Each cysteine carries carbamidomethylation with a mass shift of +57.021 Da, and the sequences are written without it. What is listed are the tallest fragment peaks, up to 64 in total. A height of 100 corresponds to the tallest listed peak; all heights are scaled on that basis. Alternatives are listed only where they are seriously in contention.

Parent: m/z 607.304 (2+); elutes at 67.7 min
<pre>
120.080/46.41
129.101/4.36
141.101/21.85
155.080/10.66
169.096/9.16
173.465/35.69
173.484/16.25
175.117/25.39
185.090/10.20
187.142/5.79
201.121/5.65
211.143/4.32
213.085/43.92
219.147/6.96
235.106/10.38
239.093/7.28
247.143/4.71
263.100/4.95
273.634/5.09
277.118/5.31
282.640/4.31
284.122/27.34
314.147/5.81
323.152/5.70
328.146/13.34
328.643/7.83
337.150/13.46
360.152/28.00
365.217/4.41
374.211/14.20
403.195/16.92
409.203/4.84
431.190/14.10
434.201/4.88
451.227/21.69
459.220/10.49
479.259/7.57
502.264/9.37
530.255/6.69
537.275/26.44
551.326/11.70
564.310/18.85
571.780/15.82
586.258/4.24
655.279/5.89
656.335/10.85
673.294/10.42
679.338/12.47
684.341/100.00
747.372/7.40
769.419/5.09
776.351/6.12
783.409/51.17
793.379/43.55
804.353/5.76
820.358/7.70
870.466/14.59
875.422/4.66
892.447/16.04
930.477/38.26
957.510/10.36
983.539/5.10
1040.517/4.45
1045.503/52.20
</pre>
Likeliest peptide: APDFVFYAQR - very strong, 99%
Modified residues: none
Share of listed intensity explained: 60%
Bonds covered: 8 of 9
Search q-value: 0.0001
Neutral mass: 1212.593 Da
Order not shown by the fragments: A8-Q9
Explained peaks: 684.341 is y5+, 1045.503 is y8+, 783.409 is y6+, 120.080 is Imm-F, 213.085 is internal-PD, 930.477 is y7+, 360.152 is internal-PDF, 284.122 is b3+, 537.275 is y4+, 175.117 is y1+, 141.101 is a2+, 403.195 is a4+, 571.780 is y9++, 374.211 is y3+, 431.190 is b4+, 459.220 is internal-PDFV, 235.106 is internal-YA, 185.090 is internal-PD-CO, 502.264 is a5+, 169.096 is b2+, 219.147 is internal-FV-CO, 530.255 is b5+, 263.100 is internal-DF, 247.143 is internal-FV

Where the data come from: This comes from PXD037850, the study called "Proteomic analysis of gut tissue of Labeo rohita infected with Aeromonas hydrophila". Material from Labeo rohita was analysed. SDS lysis, FASP trypsin digestion, C18 tip cleanup; 1 ug peptides on Easy-nLC 1200 with Orbitrap Fusion, 120 min gradient, DDA, label-free quantification. Sample conditions: material: intestine tissue; treatment: vehicle (PBS injection); time: 48 hours post infection. enzyme=trypsin. Instrument = Orbitrap Fusion; fragmentation = HCD.